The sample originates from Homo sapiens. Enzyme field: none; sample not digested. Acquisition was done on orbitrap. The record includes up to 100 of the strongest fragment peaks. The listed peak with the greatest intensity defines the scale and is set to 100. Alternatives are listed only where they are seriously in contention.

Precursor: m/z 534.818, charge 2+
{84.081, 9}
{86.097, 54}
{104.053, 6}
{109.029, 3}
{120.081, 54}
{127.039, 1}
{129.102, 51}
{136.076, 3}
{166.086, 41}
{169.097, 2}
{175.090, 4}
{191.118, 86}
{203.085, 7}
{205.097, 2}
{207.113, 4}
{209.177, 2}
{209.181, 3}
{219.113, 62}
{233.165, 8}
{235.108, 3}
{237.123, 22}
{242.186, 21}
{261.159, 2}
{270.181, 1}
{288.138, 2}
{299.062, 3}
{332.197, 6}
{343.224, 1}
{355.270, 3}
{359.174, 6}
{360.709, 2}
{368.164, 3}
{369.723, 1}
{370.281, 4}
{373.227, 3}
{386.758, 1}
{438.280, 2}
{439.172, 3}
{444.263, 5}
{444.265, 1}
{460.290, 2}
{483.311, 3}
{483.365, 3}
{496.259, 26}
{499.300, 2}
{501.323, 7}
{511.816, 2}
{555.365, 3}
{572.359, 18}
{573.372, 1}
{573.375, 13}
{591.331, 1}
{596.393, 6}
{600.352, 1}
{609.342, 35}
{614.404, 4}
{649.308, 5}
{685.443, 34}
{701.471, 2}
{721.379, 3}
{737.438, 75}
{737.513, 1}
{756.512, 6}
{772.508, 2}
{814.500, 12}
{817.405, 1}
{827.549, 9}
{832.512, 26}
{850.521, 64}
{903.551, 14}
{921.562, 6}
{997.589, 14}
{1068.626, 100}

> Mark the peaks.
m/z 166.086: y1
m/z 237.123: y2
m/z 368.164: y3
m/z 496.259: y4
m/z 609.342: y5
m/z 737.438: y6
m/z 850.521: y7
m/z 997.589: y8
m/z 499.300: y8^2
m/z 219.113: b2
m/z 332.197: b3
m/z 460.290: b4
m/z 573.375: b5
m/z 701.471: b6
m/z 832.512: b7
m/z 903.551: b8
m/z 360.709: y6-17^2
m/z 555.365: b5-18
m/z 814.500: b7-18
m/z 191.118: a2
m/z 1068.626: parent
m/z 175.090: internal MA-28
m/z 203.085: internal MA
m/z 233.165: internal FI-28
m/z 242.186: internal IK
m/z 261.159: internal FI
m/z 355.270: internal IKI
m/z 370.281: internal KIK
m/z 373.227: internal IKM
m/z 444.263: internal IKMA
m/z 483.365: internal IKIK
m/z 501.323: internal KIKM
m/z 84.081: immonium K-17
m/z 86.097: immonium L/I
m/z 104.053: immonium M
m/z 120.081: immonium F

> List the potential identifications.
AFIKIKMAF
Reliability: 99%
Alternative assignments: none in contention

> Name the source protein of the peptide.
Double-strand-break repair protein rad21 homolog (RAD21, O60216), residues 81 to 89.